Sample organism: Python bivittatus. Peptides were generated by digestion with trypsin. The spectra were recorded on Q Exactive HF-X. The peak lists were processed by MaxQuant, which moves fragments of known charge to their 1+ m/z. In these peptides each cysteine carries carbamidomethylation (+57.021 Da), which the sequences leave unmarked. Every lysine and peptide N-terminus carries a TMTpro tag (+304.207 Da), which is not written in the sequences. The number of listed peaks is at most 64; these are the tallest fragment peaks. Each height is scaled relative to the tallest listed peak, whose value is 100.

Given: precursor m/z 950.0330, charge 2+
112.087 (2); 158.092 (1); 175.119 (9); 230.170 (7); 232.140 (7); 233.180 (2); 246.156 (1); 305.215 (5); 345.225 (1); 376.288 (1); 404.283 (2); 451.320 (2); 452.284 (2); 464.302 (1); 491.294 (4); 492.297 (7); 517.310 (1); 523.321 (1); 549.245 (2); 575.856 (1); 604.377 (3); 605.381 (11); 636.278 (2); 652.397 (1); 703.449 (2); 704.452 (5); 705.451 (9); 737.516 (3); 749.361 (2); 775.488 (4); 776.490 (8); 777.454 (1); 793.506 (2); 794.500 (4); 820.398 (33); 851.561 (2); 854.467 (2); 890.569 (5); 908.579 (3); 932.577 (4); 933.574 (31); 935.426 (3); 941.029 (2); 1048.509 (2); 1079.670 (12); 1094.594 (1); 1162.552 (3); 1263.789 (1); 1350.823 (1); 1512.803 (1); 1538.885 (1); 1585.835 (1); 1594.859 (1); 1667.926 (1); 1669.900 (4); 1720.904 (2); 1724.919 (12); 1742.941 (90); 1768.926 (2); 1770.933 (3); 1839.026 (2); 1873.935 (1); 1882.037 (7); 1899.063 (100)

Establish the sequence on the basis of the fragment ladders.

The precursor at m/z 950.0330 with charge 2+ has a neutral mass of 1898.051 Da.

The y-ion series, read from the C-terminus, with a start of 19.018 (water plus a proton):
y1 175.119: +156.101 = R
y2 232.140: +57.021 = G
y 549.245: +317.105 = a gap that fits M + W (order open)
y 636.278: +87.033 = S
y 749.361: +113.083 = L/I
y 820.398: +71.037 = A
y 935.426: +115.028 = D
y 1048.509: +113.083 = L/I
y 1162.552: +114.043 = N
Spacing between the final y ion and MH+: 736.51 = K(+304.21) with the terminal +304.21

Stepping through the b ions from the N-terminus, beginning from a proton (1.007):
b1 737.516: +736.509 = K(+304.21) with the terminal +304.21
b2 851.561: +114.045 = N
b4 1079.670: +228.109 = a gap that fits D + L/I, or E + V, or M + P (order open)
b6 1263.789: +184.119 = a gap that fits A + L/I (order open)
b7 1350.823: +87.034 = S
b9 1538.885: +188.062 = a gap that fits G + M, or S + T (order open)
b10 1667.926: +129.041 = E
What remains between the final b ion and the whole peptide (MH+, less water)? 213.12 = a gap that fits G + R, or N + V (order open)

That gives KNLDALS[188.062 Da]EGR; these steps do not settle the rest. Leu and Ile weigh the same, so both are written L.

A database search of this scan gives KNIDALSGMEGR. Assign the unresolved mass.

Gap 188.062 -> GM (188.062)
Calculated mass 1898.054 Da; observed 1898.051 Da.

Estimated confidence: confident
Peak identities: {"Imm-R-17": 112.087, "y1-17": 158.092, "y1": 175.119, "y2": 232.140, "intact tag": 305.215, "y5": 549.245, "y6": 636.278, "b1": 737.516, "y7": 749.361, "y8": 820.398, "b2": 851.561, "b11-17^2": 854.467, "y9": 935.426, "precursor-18^2": 941.029, "y10": 1048.509, "b4": 1079.670, "y11": 1162.552, "b6": 1263.789, "b7": 1350.823, "b9": 1538.885, "b10": 1667.926, "precursor": 1899.063}